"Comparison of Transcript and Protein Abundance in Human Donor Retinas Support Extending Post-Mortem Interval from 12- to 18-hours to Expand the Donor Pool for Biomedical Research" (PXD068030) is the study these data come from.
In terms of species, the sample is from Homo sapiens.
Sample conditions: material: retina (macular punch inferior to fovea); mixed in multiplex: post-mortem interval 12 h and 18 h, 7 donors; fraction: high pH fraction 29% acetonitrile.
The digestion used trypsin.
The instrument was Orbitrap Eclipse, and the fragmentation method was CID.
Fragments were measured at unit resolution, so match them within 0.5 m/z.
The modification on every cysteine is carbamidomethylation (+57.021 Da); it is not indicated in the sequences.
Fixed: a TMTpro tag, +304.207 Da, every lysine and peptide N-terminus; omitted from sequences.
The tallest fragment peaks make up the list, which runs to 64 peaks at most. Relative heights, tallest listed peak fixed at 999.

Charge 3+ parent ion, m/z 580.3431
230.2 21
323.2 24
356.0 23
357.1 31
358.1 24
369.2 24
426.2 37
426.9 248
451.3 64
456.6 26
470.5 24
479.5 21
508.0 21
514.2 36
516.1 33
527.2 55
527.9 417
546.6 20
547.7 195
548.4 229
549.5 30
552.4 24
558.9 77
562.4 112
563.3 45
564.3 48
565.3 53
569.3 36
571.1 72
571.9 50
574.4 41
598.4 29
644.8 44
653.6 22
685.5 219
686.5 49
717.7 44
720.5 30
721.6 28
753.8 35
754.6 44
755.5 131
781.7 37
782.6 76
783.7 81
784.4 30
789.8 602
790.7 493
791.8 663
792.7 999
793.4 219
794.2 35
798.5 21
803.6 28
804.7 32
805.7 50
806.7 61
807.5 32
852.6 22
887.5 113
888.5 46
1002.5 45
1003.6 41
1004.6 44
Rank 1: KDSDSFK
P(correct): 99%
PTMs: only the fixed ones
Formula: C59[13C]21H130N12[15N]6O23
Calculated monoisotopic mass: 1738.0083 Da
Mass error: -0.5 ppm
Matched intensity: 21%
Source protein: Integrin beta-1 (ITGB1, P05556)
Residues: 438-444
Protein's organism: Homo sapiens
Neutral mass: 1738.007 Da
Order not shown by the fragments: S3-D4
Peak labels: 527.9 is b(4)++; 426.9 is b(2)++; 685.5 is y(3); 887.5 is y(5); 562.4 is b(5)-H2O++; 451.3 is y(1); 686.5 is y(3) iso1; 888.5 is y(5) iso1; 1002.5 is y(6); 598.4 is y(2); 852.6 is b(2)